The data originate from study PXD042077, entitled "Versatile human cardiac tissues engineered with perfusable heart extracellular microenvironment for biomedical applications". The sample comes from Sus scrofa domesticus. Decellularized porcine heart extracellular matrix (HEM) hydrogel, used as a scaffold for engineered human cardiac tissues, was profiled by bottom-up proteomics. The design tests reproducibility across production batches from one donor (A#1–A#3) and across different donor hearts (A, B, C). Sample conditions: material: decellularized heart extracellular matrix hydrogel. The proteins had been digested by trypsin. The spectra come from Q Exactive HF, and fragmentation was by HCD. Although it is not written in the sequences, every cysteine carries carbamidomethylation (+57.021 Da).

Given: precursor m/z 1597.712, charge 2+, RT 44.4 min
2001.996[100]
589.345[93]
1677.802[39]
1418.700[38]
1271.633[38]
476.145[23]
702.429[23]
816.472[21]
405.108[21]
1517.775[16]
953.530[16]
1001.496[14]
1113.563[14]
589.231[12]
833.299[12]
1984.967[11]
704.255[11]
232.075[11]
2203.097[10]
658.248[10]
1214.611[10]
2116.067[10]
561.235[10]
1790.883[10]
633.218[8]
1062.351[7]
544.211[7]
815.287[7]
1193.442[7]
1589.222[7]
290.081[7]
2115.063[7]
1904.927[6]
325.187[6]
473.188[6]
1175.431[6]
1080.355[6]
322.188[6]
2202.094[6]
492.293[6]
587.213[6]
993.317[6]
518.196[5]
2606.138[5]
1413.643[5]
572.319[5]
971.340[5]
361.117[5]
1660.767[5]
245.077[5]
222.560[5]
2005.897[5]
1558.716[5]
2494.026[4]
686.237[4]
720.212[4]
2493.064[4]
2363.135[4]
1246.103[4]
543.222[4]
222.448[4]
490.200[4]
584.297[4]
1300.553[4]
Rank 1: ACEDIDECSLPNICVFGTCHNLPGLFR
Est. probability: 0.99
Runners-up: n/a
PTMs: only the fixed ones; Molecular formula: C135H208N38O44S4; Backbone bonds with an ion: 23 of 26; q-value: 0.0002; Neutral mass: 3193.409 Da; Order not fixed by the main ion series: A1-C2, G24-L25, F26-R27
Peak assignments: 2001.996 y17 | 589.345 y5 | 1677.802 y14 | 1418.700 y12 | 1271.633 y11 | 476.145 b4 | 702.429 y6 | 816.472 y7 | 405.108 int(CED) | 1517.775 y13 | 953.530 y8 | 1001.496 y17^2+ | 1113.563 y9 | 589.231 b5 | 833.299 b7 | 1984.967 y17-17 | 704.255 b6 | 232.075 b2 | 2203.097 y19 M+1 | 1214.611 y10 | 2116.067 y18 M+1 | 561.235 a5 | 1790.883 y15 | 1062.351 b9-18 | 815.287 b7-18 | 1193.442 b10 | 290.081 int(CE) | 2115.063 y18 | 1904.927 y16 | 325.187 int(LPN) | 473.188 int(EDID) | 1175.431 b10-18 | 1080.355 b9 | 322.188 y2 | 2202.094 y19 | 492.293 y4 | 518.196 int(CEDI) | 572.319 y5-17 | 361.117 b3 | 1660.767 y14-17 | 245.077 int(ED) | 490.200 int(ECSL)